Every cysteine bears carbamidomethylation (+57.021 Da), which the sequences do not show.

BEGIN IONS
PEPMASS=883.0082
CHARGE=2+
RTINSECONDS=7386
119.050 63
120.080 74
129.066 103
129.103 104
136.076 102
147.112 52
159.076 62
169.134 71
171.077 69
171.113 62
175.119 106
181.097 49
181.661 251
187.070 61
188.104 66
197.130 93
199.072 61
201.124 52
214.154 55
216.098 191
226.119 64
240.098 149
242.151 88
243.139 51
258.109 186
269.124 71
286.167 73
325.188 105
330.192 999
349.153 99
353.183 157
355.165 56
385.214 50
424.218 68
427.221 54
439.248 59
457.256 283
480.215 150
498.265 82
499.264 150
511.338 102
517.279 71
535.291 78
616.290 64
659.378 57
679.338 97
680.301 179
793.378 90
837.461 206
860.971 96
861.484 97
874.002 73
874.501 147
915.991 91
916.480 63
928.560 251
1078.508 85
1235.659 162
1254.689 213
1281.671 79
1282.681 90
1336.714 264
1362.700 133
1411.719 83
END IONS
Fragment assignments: 175.119 y1 +R, 928.560 y9, 1254.689 y12 +PND, 242.151 b3 +LAG, 511.338 b5 +LR, 837.461 b8 +PND, 214.154 a3, 874.002 p-H2O^2+, 874.501 p-NH3^2+
ID: LAGLRPNDVTVQGVLGR
Conf.: 90%
Lower-ranked matches: -
Molecular formula: C76H133N25O23
Calculated mass: 1764.0006 Da
Mass error: +0.7 ppm
From protein: Glycogen phosphorylase (glgP, P9WMW1)
Taxon: Mycobacterium tuberculosis
Precursor neutral mass: 1764.002 Da

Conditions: Organism: Mycobacterium tuberculosis H37Rv. Enzymatic digestion was performed using trypsin. Instrument for these spectra: Orbitrap Eclipse.